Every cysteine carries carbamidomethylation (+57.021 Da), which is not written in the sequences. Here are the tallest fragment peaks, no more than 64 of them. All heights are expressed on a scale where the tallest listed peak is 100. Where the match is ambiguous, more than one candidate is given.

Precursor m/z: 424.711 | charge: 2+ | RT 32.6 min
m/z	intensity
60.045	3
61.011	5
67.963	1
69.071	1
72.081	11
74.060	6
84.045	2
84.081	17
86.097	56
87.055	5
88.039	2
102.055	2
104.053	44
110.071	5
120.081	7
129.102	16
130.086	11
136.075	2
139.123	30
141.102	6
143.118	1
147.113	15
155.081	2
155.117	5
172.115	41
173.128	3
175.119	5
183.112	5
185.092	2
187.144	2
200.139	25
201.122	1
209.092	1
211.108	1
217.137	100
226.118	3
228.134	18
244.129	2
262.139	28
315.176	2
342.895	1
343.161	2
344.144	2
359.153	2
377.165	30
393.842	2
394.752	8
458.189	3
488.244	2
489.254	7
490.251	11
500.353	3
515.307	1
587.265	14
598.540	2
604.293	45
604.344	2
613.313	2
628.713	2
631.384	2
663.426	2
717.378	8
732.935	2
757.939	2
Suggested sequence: MINIDDK (confidence 99%)
Elemental formula: C35H61N9O13S; Matched intensity: 70%; Measured neutral mass: 847.407 Da; Order taken from the database: none
Peak identities: 147.113 [y1 +K]; 262.139 [y2 +D]; 377.165 [y3 +D]; 490.251 [y4 +I]; 604.293 [y5 +N]; 717.378 [y6 +I]; 129.102 [y1-H2O]; 130.086 [y1-NH3]; 244.129 [y2-H2O]; 359.153 [y3-H2O]; 587.265 [y5-NH3]; 217.137 [a2]; 200.139 [int. IN-CO]; 228.134 [int. IN]; 343.161 [int. NID]; 344.144 [int. IDD]; 458.189 [int. NIDD]; 84.081 [imm. K-NH3]; 86.097 [imm. L/I]; 87.055 [imm. N]; 88.039 [imm. D]; 104.053 [imm. M]

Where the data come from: Sample organism: Schistosoma mansoni. Sample details: material: esophageal fragment of adult worm; time: adult, 45 days after mouse infection. enzyme=trypsin. Data acquired on Q Exactive HF.